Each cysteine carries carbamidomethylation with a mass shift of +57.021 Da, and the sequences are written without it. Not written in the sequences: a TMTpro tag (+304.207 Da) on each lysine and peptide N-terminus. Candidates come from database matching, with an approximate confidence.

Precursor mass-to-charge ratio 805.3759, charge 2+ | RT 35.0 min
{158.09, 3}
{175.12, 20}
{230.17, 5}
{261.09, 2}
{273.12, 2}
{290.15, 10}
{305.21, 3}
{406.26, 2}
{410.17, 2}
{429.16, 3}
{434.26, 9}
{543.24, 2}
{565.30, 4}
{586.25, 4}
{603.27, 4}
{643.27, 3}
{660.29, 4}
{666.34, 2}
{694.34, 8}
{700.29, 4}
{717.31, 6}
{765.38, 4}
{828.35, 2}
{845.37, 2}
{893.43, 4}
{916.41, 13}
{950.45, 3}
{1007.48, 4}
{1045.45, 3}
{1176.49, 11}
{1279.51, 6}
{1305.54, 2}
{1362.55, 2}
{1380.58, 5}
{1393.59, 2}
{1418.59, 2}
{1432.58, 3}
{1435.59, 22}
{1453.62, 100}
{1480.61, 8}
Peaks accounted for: y1 +R = 175.12, y2 +D = 290.15, y5 +PSE = 603.27, y6 +G = 660.29, y7 +G = 717.31, y8 +Q = 845.37, y9 +A = 916.41, y10 +E = 1045.45, y11 +M = 1176.49, b1 +E = 434.26, b2 +M = 565.30, b3 +E = 694.34, b4 +A = 765.38, b5 +Q = 893.43, b6 +G = 950.45, b7 +G = 1007.48, y1-NH3 = 158.09, y2-NH3 = 273.12, y5-NH3 = 586.25, y6-NH3 = 643.27, y7-NH3 = 700.29, y8-NH3 = 828.35, a1 = 406.26, a3 = 666.34, ME internal = 261.09, PSED internal = 429.16, intact tag = 305.21
Best candidate: EMEAQGGPSEDR
Estimated confidence: almost certain, 99%
Next best: nothing close
Modified residues: only the fixed ones; Share of listed intensity explained: 46%; Bonds covered: 9 of 11; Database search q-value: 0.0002; Species: Mus musculus; Order taken from the database: P8-E10

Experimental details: Biological source: Mus musculus. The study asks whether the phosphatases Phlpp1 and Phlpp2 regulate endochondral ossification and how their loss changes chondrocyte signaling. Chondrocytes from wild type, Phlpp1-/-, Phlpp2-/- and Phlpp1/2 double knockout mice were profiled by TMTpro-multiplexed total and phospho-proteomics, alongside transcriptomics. The sample: material: chondrocytes; extract: total protein (unenriched); fraction: 03. The sample was digested using trypsin. Measured on Orbitrap Fusion Lumos.